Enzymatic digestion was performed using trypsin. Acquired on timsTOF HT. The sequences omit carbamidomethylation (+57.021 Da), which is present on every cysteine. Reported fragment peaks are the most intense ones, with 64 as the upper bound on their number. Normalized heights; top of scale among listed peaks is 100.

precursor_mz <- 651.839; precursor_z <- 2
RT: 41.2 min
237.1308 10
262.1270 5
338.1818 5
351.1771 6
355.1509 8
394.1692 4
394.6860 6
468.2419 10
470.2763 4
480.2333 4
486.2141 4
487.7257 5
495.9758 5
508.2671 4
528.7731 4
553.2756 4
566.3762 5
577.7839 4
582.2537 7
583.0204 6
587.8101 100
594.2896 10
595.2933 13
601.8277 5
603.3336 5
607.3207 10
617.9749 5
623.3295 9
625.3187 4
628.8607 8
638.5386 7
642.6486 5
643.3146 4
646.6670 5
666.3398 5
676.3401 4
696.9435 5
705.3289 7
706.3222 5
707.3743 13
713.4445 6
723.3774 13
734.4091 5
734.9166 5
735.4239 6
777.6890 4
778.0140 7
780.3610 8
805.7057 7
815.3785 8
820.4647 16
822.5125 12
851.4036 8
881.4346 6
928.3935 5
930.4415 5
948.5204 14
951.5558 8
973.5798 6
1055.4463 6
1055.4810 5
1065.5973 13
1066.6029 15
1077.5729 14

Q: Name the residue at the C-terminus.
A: K (lysine).

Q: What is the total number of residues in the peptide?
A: Number of residues: 12.

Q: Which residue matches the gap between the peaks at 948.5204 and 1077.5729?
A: The difference is 129.0525, which corresponds to glutamate (E), residue mass 129.0426.

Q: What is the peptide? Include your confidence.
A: GAPEQLLSICSK, very high, 99%

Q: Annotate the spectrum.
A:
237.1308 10 none
262.1270 5 none
338.1818 5 none
351.1771 6 none
355.1509 8 none
394.1692 4 y3
394.6860 6 none
468.2419 10 int(PEQL)
470.2763 4 none
480.2333 4 none
486.2141 4 none
487.7257 5 none
495.9758 5 none
508.2671 4 none
528.7731 4 none
553.2756 4 none
566.3762 5 none
577.7839 4 none
582.2537 7 none
583.0204 6 none
587.8101 100 y10++
594.2896 10 y5
595.2933 13 none
601.8277 5 none
603.3336 5 none
607.3207 10 none
617.9749 5 none
623.3295 9 y11++
625.3187 4 none
628.8607 8 none
638.5386 7 none
642.6486 5 none
643.3146 4 p-NH3++
646.6670 5 none
666.3398 5 none
676.3401 4 none
696.9435 5 none
705.3289 7 none
706.3222 5 none
707.3743 13 y6
713.4445 6 none
723.3774 13 none
734.4091 5 none
734.9166 5 none
735.4239 6 none
777.6890 4 none
778.0140 7 none
780.3610 8 none
805.7057 7 none
815.3785 8 none
820.4647 16 y7
822.5125 12 none
851.4036 8 none
881.4346 6 none
928.3935 5 none
930.4415 5 none
948.5204 14 y8
951.5558 8 none
973.5798 6 none
1055.4463 6 none
1055.4810 5 none
1065.5973 13 none
1066.6029 15 none
1077.5729 14 y9